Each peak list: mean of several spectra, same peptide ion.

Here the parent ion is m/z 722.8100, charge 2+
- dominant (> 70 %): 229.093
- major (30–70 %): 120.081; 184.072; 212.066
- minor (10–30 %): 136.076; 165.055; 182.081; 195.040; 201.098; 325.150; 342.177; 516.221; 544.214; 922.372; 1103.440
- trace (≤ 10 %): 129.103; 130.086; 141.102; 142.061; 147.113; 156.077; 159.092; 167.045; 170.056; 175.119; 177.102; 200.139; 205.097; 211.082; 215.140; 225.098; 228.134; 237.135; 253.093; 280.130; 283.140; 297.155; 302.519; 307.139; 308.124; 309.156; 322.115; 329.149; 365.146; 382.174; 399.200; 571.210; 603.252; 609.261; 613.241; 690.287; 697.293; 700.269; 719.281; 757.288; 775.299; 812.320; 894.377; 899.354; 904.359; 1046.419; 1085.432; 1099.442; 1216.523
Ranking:
- NNIGFSDHSSGFY, probability 0.99
Molecular formula: C64H85N17O22
Theoretical neutral mass: 1443.6055 Da
Intensity explained: 61%
Bond coverage: 8 of 12
Order not shown by the fragments: H8-G11
Peaks accounted for:
b2 229.093
b2-NH3 212.066
imm F 120.081
imm Y 136.076
y10 1103.440
b3 342.177
y1 182.081
a2 201.098
b3-NH3 325.150
y6 697.293
internal NI-CO 200.139
internal HS 225.098
y8 899.354
y10-H2O 1085.432
internal GF-CO 177.102
y11 1216.523
y9 1046.419
b2-H2O 211.082
y2 329.149
b11-NH3 1099.442
b4-NH3 382.174
internal NI 228.134
internal DH 253.093
b4 399.200
internal GF 205.097
y7 812.320

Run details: The biological material was derived from Escherichia coli. The data were collected using HCD fragmentation.